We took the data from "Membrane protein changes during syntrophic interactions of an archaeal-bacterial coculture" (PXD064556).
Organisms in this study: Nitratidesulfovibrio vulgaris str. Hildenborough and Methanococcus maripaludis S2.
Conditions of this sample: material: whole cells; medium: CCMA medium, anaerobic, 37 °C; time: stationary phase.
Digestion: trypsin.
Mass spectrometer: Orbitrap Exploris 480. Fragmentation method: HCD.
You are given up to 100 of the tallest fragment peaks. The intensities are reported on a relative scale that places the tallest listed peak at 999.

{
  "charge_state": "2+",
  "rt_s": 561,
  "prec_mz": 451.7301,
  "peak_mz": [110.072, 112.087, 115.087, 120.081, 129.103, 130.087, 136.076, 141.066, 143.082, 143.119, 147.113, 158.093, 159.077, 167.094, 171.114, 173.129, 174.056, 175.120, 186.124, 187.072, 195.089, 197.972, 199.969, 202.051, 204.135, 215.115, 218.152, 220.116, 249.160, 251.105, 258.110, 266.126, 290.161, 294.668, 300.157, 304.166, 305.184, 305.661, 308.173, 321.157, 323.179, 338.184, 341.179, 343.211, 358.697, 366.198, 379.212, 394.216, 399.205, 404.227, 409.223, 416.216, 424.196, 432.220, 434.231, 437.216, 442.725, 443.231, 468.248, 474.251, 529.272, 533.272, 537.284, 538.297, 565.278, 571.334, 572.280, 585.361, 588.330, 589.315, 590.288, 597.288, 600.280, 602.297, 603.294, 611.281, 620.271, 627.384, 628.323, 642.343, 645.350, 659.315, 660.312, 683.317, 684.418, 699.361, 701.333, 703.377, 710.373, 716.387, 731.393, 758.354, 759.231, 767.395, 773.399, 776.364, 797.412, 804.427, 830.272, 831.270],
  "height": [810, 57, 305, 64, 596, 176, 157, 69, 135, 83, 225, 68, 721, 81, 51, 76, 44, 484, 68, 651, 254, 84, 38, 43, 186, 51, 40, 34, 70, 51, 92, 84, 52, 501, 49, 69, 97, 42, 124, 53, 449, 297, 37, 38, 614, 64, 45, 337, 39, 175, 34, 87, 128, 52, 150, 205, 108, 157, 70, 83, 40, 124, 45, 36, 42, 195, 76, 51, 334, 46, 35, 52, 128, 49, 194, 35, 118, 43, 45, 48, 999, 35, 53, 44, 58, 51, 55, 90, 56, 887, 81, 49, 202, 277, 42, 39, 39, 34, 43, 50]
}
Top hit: DAAGHIYR (near certain)
PTMs: none
Molecular formula: C39H59N13O12
Theoretical neutral mass: 901.4406 Da
Matched intensity: 59%
Backbone bonds with an ion: 6 of 7
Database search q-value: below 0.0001
Protein's organism: Nitratidesulfovibrio vulgaris
Precursor neutral mass: 901.446 Da
Fragment matches:
y1 175.120
y2 338.184
y4 588.330
y4^2 294.668
y5 645.350
y5^2 323.179
y6 716.387
y6^2 358.697
y7^2 394.216
b2 187.072
b3 258.110
b6 565.278
y1-NH3 158.093
y2-NH3 321.157
y5-NH3 628.323
y6-NH3 699.361
a2 159.077
a6 537.284
p-H2O^2 442.725
AA-CO internal 115.087
AA internal 143.082
GH-CO internal 167.094
GH internal 195.089
AGH internal 266.126
GHI internal 308.173
AGHI internal 379.212
immonium H 110.072
immonium R-NH3 112.087
immonium Y 136.076